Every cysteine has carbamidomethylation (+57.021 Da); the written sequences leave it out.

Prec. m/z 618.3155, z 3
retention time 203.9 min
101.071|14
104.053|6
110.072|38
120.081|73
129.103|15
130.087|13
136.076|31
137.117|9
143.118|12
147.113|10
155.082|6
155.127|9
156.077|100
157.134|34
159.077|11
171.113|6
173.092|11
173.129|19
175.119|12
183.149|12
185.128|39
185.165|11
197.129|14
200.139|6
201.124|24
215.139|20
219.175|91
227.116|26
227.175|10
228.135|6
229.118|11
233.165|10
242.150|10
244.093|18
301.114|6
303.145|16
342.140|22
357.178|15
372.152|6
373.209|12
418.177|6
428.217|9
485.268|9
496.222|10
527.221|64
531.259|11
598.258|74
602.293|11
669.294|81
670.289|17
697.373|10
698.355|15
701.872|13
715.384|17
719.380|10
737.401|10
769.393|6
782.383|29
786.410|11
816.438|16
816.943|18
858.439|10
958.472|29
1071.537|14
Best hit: ATMNLALAGDILAAGQDAH (very strong, 99%)
Modified residues: none
Formula: C78H129N23O27S
Protein match: Guanine nucleotide-exchange factor SEC12 (PREB, Q9HCU5)
Species: Homo sapiens
Precursor neutral mass: 1851.925 Da
Stretches of unproven order: A1-T2, M3-N4, G9-D10, G15-Q16
Peak labels:
101.071: imm. Q
104.053: imm. M
110.072: imm. H
155.082: b2-H2O
156.077: y1
157.134: int(LA-CO)
173.092: b2
185.128: int(LA)
200.139: int(NL-CO)
201.124: int(DI-CO)
227.116: y2
227.175: int(IL)
228.135: int(NL)
229.118: int(DI)
242.150: int(LAG)
244.093: int(QD)
301.114: int(GQD)
342.140: y3
357.178: int(LAGD)
372.152: int(AGQD)
418.177: b4
527.221: y5
531.259: b5
598.258: y6
602.293: b6
669.294: y7
697.373: b7-H2O
698.355: b7-NH3
715.384: b7
769.393: b8-NH3
782.383: y8
786.410: b8
958.472: b10
1071.537: b11

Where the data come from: Species sampled: Homo sapiens. Sample conditions: material: formalin-fixed paraffin-embedded tumor tissue; clinical group: diffuse large B-cell lymphoma; mixed: patient tumor and super-SILAC cell line standard; extract: tryptic peptides, strong anion exchange fractionation. Fragmentation was done with HCD.